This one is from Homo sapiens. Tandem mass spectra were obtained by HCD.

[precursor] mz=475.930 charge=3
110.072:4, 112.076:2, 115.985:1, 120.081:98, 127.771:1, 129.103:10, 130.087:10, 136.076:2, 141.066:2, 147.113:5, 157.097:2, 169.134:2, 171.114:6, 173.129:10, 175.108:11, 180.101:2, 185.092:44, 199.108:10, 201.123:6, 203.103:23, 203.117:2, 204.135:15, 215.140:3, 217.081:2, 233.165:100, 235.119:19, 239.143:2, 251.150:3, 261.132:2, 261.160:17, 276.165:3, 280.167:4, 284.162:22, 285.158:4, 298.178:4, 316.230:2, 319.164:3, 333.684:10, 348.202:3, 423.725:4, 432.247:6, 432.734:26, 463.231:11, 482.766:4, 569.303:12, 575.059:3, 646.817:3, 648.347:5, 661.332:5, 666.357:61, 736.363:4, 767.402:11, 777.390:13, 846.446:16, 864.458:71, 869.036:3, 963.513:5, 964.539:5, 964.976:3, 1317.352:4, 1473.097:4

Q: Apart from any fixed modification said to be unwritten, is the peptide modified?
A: No reportable modification.

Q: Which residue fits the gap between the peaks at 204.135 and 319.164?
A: Gap: 115.029 | Match: aspartate (D) | Residue mass: 115.027

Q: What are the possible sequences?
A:
1. FITTVPTPHLDGK - near certain, 99%

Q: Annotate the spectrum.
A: 110.07 (imm(H)); 120.08 (imm(F)); 129.10 (y1-18); 130.09 (y1-17); 147.11 (y1); 171.11 (internal PT-28); 173.13 (internal TV-28); 175.11 (internal TT-28); 185.09 (internal TT-18); 199.11 (internal PT); 201.12 (internal TV); 203.10 (internal TT); 204.14 (y2); 215.14 (internal IT); 233.17 (a2); 235.12 (internal PH); 251.15 (internal HL); 261.16 (b2); 280.17 (internal TVP-18); 285.16 (y5^2+); 298.18 (internal TVP); 319.16 (y3); 333.68 (y6^2+); 348.20 (internal PHL); 423.73 (y8-18^2+); 432.25 (y4); 432.73 (y8^2+); 463.23 (internal PHLD); 569.30 (y5); 648.35 (y6-18); 661.33 (internal PTPHLD); 666.36 (y6); 767.40 (y7); 846.45 (y8-18); 864.46 (y8); 963.51 (y9)